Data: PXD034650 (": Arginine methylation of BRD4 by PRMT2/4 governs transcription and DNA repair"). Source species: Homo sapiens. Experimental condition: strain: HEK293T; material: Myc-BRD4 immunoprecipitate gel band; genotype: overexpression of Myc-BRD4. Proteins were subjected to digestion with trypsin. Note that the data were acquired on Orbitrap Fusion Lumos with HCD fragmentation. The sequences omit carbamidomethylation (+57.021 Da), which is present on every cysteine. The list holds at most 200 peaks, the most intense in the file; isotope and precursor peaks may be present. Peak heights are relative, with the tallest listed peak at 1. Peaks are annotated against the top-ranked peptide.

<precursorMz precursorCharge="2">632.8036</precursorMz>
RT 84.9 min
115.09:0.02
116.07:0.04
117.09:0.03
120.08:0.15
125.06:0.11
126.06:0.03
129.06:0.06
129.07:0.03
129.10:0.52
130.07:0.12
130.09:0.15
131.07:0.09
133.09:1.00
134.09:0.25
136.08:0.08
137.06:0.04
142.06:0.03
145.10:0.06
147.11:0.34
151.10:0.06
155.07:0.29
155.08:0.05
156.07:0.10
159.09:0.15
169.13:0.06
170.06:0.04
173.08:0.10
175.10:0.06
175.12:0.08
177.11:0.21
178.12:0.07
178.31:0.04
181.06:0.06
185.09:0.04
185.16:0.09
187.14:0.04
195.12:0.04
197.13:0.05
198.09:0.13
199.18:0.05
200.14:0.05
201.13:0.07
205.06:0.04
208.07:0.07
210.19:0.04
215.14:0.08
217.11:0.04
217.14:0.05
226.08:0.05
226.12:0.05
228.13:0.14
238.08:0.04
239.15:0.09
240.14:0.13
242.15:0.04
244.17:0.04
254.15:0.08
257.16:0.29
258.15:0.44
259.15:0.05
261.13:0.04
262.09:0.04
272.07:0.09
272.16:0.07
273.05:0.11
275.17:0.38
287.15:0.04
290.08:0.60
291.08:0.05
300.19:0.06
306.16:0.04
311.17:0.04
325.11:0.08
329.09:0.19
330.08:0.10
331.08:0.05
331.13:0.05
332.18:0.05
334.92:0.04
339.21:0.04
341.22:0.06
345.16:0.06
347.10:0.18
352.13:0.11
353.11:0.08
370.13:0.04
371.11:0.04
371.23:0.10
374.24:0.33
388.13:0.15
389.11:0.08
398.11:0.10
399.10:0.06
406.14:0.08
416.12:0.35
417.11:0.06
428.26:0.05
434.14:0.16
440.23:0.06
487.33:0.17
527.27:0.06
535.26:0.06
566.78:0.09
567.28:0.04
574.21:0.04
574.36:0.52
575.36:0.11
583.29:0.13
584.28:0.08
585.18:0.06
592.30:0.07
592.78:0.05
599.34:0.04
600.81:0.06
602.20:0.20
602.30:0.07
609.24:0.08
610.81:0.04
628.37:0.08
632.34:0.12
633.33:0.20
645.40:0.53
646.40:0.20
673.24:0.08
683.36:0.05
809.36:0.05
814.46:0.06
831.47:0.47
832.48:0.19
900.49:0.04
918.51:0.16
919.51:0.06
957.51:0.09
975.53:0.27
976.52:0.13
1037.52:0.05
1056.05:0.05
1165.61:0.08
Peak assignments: 290.08 is b2, 645.40 is y6, 129.10 is y1-H2O, 574.36 is y5, 831.47 is y7, 258.15 is y2-NH3, 275.17 is y2, 416.12 is b4-H2O, 147.11 is y1, 374.24 is y3, 257.16 is y2-H2O, 975.53 is y9, 602.20 is b5-H2O, 646.40 is y6 isotope, 832.48 is y7 isotope, 329.09 is b3-H2O, 347.10 is b3, 487.33 is y4, 434.14 is b4, 918.51 is y8, 130.09 is y1-NH3, 159.09 is immonium W, 228.13 is internal VQ, 976.52 is y9 isotope, 273.05 is b2-NH3, 575.36 is y5 isotope, 330.08 is b3-NH3, 371.23 is internal ASLV, 272.07 is b2-H2O, 957.51 is y9-H2O, 254.15 is internal ASL-H2O, 673.24 is b6-H2O, 628.37 is y6-NH3, 272.16 is internal ASL, 201.13 is internal SL, 345.16 is internal SWA, 341.22 is internal LVQ, 919.51 is y8 isotope, 300.19 is internal SLV, 331.08 is b3-NH3 isotope, 226.08 is b2-CH4SO, 259.15 is y2-NH3 isotope, 200.14 is internal VQ-CO, 291.08 is b2 isotope, 205.06 is internal M[Oxidation]G, 262.09 is a2, 900.49 is y8-H2O
Peptide call: [Formyl]-NM[Oxidation]GSWASLVQK (fairly high)
PTMs: formylation on the N-terminus and oxidation on M2
Molecular formula: C54H85N15O18S
Precursor mass error: +0.7 ppm
Share of listed intensity explained: 54%
Backbone bonds with an ion: 9 of 10
Protein: Bromodomain-containing protein 4 (BRD4, O60885)
Measured neutral mass: 1263.593 Da